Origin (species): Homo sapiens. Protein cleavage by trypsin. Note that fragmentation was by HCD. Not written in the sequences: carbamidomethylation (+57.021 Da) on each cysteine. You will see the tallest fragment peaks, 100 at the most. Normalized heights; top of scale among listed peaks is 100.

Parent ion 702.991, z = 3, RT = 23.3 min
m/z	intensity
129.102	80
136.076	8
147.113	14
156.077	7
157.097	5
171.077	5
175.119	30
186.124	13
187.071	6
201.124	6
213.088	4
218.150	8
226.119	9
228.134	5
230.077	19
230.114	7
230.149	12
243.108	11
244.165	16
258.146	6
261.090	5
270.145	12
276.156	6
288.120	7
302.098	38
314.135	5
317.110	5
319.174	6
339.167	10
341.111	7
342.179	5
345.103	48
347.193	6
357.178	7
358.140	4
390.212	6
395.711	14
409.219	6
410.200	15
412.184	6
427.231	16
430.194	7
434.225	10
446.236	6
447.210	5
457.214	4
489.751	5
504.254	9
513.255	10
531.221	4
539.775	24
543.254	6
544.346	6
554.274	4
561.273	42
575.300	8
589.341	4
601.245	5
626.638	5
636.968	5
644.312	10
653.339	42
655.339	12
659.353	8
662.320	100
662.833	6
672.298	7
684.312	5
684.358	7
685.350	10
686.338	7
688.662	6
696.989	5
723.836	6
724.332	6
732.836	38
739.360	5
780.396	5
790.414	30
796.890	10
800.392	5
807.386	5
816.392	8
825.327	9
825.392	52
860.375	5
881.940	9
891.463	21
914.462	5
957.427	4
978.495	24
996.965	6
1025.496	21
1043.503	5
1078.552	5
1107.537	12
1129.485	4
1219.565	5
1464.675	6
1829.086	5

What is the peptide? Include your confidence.
[+43.0058]-ADDLGKGGNEESTKTGNAGSR
Confidence: 0.99
Other candidates: none found

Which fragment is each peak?
y1+ +R (175.119), y3+ +GS (319.174), y4+ +A (390.212), y5+ +N (504.254), y6+ +G (561.273), y7+ +T (662.320), y8+ +K (790.414), y8++ (395.711), y9+ +T (891.463), y9++ (446.236), y10+ +S (978.495), y10++ (489.751), y11+ +E (1107.537), y11++ (554.274), y15+ (1464.675), y15++ (732.836), y16++ +K (796.890), y17++ +G (825.392), y18++ +L (881.940), y19+++ +D (626.638), y20++ +D (996.965), b2+ +[+43.0058]-AD (230.077), b3+ +D (345.103), b11+ (1129.485), y7-H2O+ (644.312), y12-NH3+ (1219.565), y15-H2O++ (723.836), y15-NH3++ (724.332), y17-H2O++ (816.392), a3+ (317.110), prec-H2O+++ (696.989), GK internal (186.124), TK internal (230.149), GNA internal (243.108)